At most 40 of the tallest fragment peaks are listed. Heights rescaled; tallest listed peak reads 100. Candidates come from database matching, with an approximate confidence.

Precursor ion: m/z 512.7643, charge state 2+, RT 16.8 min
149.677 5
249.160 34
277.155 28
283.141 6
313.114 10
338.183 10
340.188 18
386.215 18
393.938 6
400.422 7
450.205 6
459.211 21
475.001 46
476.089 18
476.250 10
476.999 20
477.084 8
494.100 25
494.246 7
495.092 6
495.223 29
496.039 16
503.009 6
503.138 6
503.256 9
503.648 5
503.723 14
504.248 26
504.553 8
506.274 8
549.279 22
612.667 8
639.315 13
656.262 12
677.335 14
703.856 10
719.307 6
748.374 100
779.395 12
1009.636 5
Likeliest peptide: YIAQYPNR [0.95]
Modifications: none; Elemental formula: C47H69N13O13; Mass error: +0.3 ppm; Explained intensity: 42%; Bond coverage: 4 of 7; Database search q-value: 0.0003; Precursor neutral mass: 1023.514 Da; Specificity: one end was not made by the enzyme; Residues the ladder does not order: Y1-I2, P6-R8
Fragment assignments: 249.160 = a2; 277.155 = b2; 386.215 = y3; 476.250 = b4; 504.248 = prec-NH3++; 549.279 = y4; 639.315 = b5; 677.335 = y5; 748.374 = y6

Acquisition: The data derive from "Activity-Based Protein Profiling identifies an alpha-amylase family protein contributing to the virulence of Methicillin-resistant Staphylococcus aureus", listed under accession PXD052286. Material from Staphylococcus aureus was analysed. Recorded for this sample: strain: USA300 JE2; material: cells; medium: tryptic soy agar with 100 mM MgCl2; time: 24 h growth; extract: streptavidin enrichment of probe-labelled proteins. The protease here was trypsin. The instrument was LTQ Orbitrap, and the fragmentation method was CID.